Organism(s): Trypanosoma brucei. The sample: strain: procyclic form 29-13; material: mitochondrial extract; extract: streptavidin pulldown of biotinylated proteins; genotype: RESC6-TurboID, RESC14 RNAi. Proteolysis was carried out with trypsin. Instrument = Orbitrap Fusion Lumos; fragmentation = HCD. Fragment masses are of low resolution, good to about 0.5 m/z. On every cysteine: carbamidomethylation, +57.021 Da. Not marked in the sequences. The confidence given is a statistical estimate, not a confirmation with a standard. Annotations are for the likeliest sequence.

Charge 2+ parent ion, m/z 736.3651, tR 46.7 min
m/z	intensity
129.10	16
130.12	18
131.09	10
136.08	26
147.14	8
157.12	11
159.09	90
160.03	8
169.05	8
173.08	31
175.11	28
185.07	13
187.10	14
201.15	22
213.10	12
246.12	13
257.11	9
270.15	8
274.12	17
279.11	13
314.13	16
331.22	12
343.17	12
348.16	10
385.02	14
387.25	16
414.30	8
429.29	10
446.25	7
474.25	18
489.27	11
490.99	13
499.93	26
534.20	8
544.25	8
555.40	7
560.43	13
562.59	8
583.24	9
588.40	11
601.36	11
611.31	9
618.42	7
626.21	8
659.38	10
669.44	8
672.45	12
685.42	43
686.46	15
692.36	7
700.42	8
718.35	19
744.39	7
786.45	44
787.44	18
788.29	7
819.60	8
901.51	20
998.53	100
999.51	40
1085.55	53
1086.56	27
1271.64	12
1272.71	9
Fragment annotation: 175.11 -> y1 +R | 489.27 -> y4 +AQD | 588.40 -> y5 +V | 685.42 -> y6 +P | 343.17 -> y6++ | 786.45 -> y7 +T | 901.51 -> y8 +D | 998.53 -> y9 +P | 499.93 -> y9++ | 1085.55 -> y10 +S | 1271.64 -> y11 +W | 201.15 -> b2 +SL | 387.25 -> b3 +W | 474.25 -> b4 +S | 787.44 -> b7 +PDT | 157.12 -> y1-H2O | 534.20 -> y10-H2O++ | 173.08 -> a2 | 446.25 -> a4 | 159.09 -> immonium W | 686.46 -> y6 13C | 788.29 -> b7 13C | 999.51 -> y9 13C | 1086.56 -> y10 13C | 1272.71 -> y11 13C
Leading candidate: SLWSPDTPVAQDR (almost certain, 99%)
Precursor mass error: +3.6 ppm | Intensity explained: 61% | Protein match: Uncharacterized protein (Tb11.02.5670, Q384N9) | Protein's organism: Trypanosoma brucei | Order not shown by the fragments: S1-L2, A10-D12